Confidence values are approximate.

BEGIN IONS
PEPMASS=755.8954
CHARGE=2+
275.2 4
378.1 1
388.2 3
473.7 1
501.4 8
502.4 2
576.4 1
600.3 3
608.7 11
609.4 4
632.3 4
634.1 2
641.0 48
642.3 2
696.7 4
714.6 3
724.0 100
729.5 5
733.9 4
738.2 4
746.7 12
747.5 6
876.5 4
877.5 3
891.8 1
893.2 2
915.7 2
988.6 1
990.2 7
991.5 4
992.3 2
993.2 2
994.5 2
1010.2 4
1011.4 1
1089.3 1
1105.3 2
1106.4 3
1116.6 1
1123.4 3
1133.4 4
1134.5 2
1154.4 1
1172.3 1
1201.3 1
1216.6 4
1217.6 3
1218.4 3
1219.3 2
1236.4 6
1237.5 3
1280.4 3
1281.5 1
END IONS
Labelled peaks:
m/z 275.2: y2
m/z 388.2: y3
m/z 501.4: y4
m/z 600.3: y5
m/z 876.5: y7
m/z 1133.4: y9
m/z 1280.4: y10
m/z 641.0: y10++
m/z 1010.2: b8
m/z 1123.4: b9
m/z 1236.4: b10
m/z 993.2: b8-NH3
m/z 1105.3: b9-H2O
m/z 1106.4: b9-NH3
m/z 746.7: p-H2O++
m/z 502.4: y4 isotope
m/z 877.5: y7 isotope
m/z 1011.4: b8 isotope
m/z 1134.5: y9 isotope
m/z 1237.5: b10 isotope
m/z 1281.5: y10 isotope
Possible sequences:
1. TEM(+15.99)E(+14.02)NEFVLIKK (0.85)
Molecular formula: C67H111N15O22S
Calculated mass: 1509.7749 Da
Bonds covered: 7 of 11
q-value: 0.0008
Protein: Keratin, type II cytoskeletal 8 (KRT8, P05787)
Residues: 187-198
Species: Homo sapiens
Measured neutral mass: 1509.776 Da
Residues whose order the peaks leave open: T1-E2, E4-N5, E6-F7

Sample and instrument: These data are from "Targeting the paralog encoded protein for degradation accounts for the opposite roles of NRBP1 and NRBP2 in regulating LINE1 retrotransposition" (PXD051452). The sample analysed here came from Homo sapiens. Sample details: strain: MCF-7; material: cells; extract: immunoprecipitate, in-gel trypsin digest. Digestion of the proteins employed trypsin. Fragment masses are of low resolution, good to about 0.5 m/z.